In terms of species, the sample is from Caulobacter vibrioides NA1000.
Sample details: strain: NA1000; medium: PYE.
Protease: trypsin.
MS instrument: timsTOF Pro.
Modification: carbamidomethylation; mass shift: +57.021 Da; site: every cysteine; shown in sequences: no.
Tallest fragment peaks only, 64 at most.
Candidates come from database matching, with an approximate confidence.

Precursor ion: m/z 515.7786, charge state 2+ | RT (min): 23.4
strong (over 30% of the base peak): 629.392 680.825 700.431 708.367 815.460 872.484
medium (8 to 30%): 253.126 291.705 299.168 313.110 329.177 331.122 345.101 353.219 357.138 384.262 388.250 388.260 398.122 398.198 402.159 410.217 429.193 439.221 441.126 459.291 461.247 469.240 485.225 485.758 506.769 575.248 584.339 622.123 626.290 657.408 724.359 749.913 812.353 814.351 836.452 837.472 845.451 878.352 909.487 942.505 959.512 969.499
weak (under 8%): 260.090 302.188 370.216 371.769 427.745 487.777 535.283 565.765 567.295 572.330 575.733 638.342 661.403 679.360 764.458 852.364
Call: ASGDALGAGLAK (very high, 99%)
PTMs: none; Elemental formula: C43H75N13O16; Monoisotopic mass: 1029.5455 Da; Mass error: -2.7 ppm; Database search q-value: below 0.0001; Neutral mass: 1029.543 Da
Peak assignments:
- 299.17: LGAG internal
- 313.11: b4-H2O
- 331.12: b4
- 388.26: y4
- 402.16: b5
- 427.75: y10-H2O(2+)
- 459.29: y5
- 506.77: p-H2O(2+)
- 629.39: y7
- 700.43: y8
- 815.46: y9
- 872.48: y10
- 942.51: y11-NH3
- 959.51: y11